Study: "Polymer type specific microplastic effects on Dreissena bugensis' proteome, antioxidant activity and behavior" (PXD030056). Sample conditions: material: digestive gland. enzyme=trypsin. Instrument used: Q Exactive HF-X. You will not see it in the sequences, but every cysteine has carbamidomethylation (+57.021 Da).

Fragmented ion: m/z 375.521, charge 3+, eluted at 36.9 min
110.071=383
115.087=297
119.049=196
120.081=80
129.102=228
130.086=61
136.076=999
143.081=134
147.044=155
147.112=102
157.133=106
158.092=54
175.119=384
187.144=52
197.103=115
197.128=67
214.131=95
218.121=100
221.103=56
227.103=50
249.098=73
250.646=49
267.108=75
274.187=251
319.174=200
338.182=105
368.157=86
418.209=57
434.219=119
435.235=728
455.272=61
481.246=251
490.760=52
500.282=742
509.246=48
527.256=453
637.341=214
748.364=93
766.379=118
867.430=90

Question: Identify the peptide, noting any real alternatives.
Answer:
* YGRPTDPYR (confident)

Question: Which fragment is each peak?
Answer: 136.076 immonium Y | 158.092 y1-NH3 | 175.119 y1 | 218.121 y3²⁺ | 338.182 y2 | 418.209 y3-NH3 | 435.235 y3 | 481.246 y8²⁺ | 748.364 y6

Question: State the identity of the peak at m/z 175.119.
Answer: The peak at m/z 175.119 belongs to y1, i.e. the last residue (R), charge 1+.